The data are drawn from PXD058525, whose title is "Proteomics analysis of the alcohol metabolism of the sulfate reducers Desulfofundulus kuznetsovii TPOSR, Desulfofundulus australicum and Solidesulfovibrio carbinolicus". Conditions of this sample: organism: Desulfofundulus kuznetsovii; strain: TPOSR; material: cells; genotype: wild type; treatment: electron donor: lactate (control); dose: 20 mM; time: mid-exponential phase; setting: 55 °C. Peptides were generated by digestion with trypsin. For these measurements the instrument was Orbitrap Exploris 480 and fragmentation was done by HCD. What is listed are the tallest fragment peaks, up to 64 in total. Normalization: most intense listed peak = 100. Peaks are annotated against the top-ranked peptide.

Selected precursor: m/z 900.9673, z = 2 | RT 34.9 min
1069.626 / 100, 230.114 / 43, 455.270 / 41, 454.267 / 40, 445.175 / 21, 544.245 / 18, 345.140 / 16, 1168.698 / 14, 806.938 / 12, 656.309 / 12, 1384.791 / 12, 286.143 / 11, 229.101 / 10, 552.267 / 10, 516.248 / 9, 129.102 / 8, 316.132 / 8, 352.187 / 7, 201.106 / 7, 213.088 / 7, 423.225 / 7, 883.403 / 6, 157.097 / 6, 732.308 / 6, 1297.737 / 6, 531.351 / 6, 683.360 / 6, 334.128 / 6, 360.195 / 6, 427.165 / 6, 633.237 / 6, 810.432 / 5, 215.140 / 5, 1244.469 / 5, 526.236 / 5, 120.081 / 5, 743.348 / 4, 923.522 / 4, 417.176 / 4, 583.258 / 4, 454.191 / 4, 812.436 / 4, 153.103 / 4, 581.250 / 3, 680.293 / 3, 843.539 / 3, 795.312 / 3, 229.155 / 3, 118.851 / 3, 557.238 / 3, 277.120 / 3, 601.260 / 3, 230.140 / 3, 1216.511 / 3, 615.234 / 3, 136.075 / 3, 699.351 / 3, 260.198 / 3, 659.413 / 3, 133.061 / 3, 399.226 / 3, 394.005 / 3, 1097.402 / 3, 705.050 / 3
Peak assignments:
* 260.198 = y2 +IK
* 531.351 = y5 +TGI
* 659.413 = y6 +Q
* 843.539 = y8 +AL
* 1069.626 = y10 +PE
* 1168.698 = y11 +V
* 1297.737 = y12 +E
* 1384.791 = y13 +S
* 806.938 = y15²⁺ +PM
* 633.237 = b6
* 732.308 = b7 +V
* 129.102 = y1-H2O
* 615.234 = b6-H2O
* 316.132 = int. PMS
* 445.175 = int. PMSE
* 544.245 = int. PMSEV
Top hit: GMPMSEVPEALQTGIIK, 99%
Elemental formula: C78H133N19O25S2; Theoretical neutral mass: 1799.9161 Da; Mass error: +2.2 ppm; Intensity explained: 39%; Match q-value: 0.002; Protein: TRAP-type C4-dicarboxylate transport system, substrate-binding protein (SAMN02745219_00230, A0A1M6APT6); Measured neutral mass: 1799.920 Da; Order not shown by the fragments: G1-M2, P3-M4, P8-E9, A10-L11, T13-I15, I16-K17